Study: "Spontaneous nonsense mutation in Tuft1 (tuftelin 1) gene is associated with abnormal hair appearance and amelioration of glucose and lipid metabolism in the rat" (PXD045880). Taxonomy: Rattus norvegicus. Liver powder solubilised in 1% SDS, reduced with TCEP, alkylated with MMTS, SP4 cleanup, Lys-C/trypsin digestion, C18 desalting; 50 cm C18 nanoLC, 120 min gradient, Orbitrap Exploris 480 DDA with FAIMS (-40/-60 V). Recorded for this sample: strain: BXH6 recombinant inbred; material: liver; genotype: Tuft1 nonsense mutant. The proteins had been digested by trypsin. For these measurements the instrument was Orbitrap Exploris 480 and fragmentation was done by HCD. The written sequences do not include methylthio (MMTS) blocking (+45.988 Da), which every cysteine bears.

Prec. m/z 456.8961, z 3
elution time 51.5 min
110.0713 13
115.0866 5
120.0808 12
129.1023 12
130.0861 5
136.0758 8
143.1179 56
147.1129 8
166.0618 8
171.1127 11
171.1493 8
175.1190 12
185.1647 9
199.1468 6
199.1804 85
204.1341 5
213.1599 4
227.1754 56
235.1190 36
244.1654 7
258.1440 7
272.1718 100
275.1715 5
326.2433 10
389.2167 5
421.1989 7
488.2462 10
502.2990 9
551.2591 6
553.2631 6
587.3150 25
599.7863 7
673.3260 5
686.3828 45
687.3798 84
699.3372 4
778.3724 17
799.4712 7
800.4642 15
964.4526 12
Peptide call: GLPHWPQYDQK
Confidence in the match: 99%
Modifications: none | Elemental formula: C64H89N17O17 | Theoretical neutral mass: 1367.6622 Da | Explained intensity: 24% | Bonds covered: 7 of 10 | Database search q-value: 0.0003 | Precursor neutral mass: 1367.666 Da | Stretches of unproven order: G1-L2, P6-Q7, Y8-D9
Peak labels: y1 (147.1129), y2 (275.1715), y4 (553.2631), y6 (778.3724), y7 (964.4526), y8^2+ (551.2591), y9^2+ (599.7863), b2 (171.1127), y1-18 (129.1023), y1-17 (130.0861), y2-17 (258.1440), a2 (143.1179), int(PHW) (421.1989), Imm-H (110.0713), Imm-Y (136.0758)